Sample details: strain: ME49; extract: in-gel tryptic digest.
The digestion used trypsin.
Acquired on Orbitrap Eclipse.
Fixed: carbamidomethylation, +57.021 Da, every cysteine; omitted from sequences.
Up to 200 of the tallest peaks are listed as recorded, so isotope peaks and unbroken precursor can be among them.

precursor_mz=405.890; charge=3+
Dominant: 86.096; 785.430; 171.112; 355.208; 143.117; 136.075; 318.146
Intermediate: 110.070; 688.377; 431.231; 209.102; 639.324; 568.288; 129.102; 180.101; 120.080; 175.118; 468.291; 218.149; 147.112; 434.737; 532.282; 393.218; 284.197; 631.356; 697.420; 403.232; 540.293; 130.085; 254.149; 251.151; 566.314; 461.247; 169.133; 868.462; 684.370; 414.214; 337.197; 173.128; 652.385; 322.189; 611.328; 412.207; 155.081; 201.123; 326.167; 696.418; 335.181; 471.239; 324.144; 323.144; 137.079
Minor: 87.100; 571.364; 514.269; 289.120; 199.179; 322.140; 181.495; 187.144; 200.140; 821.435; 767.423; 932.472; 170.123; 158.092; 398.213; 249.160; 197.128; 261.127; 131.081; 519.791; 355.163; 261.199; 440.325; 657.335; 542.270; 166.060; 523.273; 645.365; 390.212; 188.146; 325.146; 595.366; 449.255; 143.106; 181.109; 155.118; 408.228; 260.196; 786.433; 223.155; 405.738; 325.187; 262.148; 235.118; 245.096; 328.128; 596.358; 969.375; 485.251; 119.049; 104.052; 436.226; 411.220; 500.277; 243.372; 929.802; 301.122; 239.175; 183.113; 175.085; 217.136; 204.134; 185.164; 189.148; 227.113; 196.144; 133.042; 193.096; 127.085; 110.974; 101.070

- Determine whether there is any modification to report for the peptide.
  Yes - oxidation on M4.

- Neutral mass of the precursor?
  1214.648 Da, where the mass equals 3 times (m/z − 1.00728).

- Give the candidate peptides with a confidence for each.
  IGIM(+15.99)PGYIHAK - 99%

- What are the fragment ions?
  86.096 is imm. L/I, 87.100 is imm. L/I iso1, 104.052 is imm. M, 110.070 is imm. H, 127.085 is internal-PG-CO, 129.102 is y1-H2O, 130.085 is y1-NH3, 136.075 is imm. Y, 137.079 is imm. Y iso1, 143.117 is a2, 147.112 is y1, 155.081 is internal-PG, 171.112 is b2, 181.109 is internal-HA-CO, 200.140 is y2-H2O, 201.123 is y2-NH3, 209.102 is internal-HA, 218.149 is y2, 223.155 is internal-IH-CO, 245.096 is internal-M(+15.99)P, 251.151 is internal-IH, 261.127 is internal-IM(+15.99), 284.197 is b3, 318.146 is internal-GIM(+15.99), 322.189 is internal-IHA, 337.197 is y3-H2O, 355.208 is y3, 393.218 is y7++, 414.214 is internal-YIH, 431.231 is b4, 468.291 is y4, 485.251 is internal-YIHA, 523.273 is y9++, 568.288 is internal-PGYIH, 631.356 is y5, 639.324 is internal-PGYIHA, 684.370 is b7-CH4SO, 688.377 is y6, 785.430 is y7, 786.433 is y7 iso1, 868.462 is y8-CH4SO, 932.472 is y8

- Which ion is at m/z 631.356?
  The peak at m/z 631.356 is y5: the last 5 residues (YIHAK), charge 1+.

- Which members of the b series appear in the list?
  b2, b3 and b4.

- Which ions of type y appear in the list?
  y1, y2, y3, y4, y5, y6, y7, y8 and y9.